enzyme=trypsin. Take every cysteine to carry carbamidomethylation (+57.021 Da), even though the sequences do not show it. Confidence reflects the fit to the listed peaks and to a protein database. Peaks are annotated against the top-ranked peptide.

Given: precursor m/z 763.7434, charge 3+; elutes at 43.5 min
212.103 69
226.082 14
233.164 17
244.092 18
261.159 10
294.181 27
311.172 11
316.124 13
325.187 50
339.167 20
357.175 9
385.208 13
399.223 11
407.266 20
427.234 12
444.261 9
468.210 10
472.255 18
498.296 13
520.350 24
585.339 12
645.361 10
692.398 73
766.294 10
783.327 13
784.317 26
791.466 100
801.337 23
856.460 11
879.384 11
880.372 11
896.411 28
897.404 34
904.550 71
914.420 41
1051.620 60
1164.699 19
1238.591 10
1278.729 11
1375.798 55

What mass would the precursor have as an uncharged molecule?
2288.208 Da = 3 × (m/z − 1.00728).

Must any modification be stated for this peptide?
Nope.

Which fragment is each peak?
294.181 = y2 +FK | 407.266 = y3 +L | 520.350 = y4 +I | 692.398 = y6 +GD | 791.466 = y7 +V | 904.550 = y8 +I | 1051.620 = y9 +F | 1164.699 = y10 +L | 1375.798 = y12 +PN | 244.092 = b2 +EN | 357.175 = b3 +L | 801.337 = b7 | 914.420 = b8 +I | 1238.591 = b11 +PNL | 444.261 = y8-NH3^2+ | 226.082 = b2-H2O | 339.167 = b3-H2O | 468.210 = b4-H2O | 783.327 = b7-H2O | 784.317 = b7-NH3 | 896.411 = b8-H2O | 212.103 = PN internal | 233.164 = LF-CO internal | 261.159 = LF internal | 316.124 = SNN internal | 325.187 = NIP internal | 385.208 = IVGD internal | 399.223 = GDIL internal | 472.255 = PNLF internal | 585.339 = PNLFI internal

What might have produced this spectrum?
ENLESNNIPNLFIVGDILFK
Chance of being right: 99%
Not ruled out: none

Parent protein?
Pyridine nucleotide-disulfide oxidoreductase (B0X56_04635, A0ABD6QWW5, Helicobacter pylori), residues 280 to 299 (other genes whose proteins hold it: 35).

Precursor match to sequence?
Referenced to the computed m/z of 763.7424, the error is +1.4 ppm.

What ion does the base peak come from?
m/z 791.466 is assigned as y7, that is, the last 7 residues (VGDILFK), charge 1+.